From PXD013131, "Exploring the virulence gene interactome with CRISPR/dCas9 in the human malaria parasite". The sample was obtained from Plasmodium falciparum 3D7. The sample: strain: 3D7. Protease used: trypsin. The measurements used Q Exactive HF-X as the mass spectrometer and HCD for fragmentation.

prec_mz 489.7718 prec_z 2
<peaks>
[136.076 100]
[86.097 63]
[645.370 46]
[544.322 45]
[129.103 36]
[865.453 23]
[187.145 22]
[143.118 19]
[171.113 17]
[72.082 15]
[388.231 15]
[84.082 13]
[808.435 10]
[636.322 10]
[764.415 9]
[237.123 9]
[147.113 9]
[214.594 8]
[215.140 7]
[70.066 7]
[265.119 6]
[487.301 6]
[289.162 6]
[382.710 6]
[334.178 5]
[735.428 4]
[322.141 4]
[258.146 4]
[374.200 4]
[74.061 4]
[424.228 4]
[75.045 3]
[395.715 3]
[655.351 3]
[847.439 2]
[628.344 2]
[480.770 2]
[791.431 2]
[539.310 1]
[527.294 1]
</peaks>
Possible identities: {"LGYTGVVNR": 0.99}
Share of listed intensity explained: 74%; Bond coverage: 7 of 8; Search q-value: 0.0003; Neutral mass: 977.529 Da; Order not shown by the fragments: N8-R9
Matched peaks: immonium V = 72.082, immonium T = 74.061, immonium L/I = 86.097, immonium Y = 136.076, a2 = 143.118, b2 = 171.113, int. YT-CO = 237.123, int. TGV = 258.146, int. YT = 265.119, y2 = 289.162, int. GYT = 322.141, b3 = 334.178, y3 = 388.231, y7-H2O^2+ = 395.715, y8-H2O^2+ = 424.228, precursor-H2O^2+ = 480.770, y4 = 487.301, y5-NH3 = 527.294, y5 = 544.322, y6-NH3 = 628.344, y6 = 645.370, y7 = 808.435, y8-H2O = 847.439, y8 = 865.453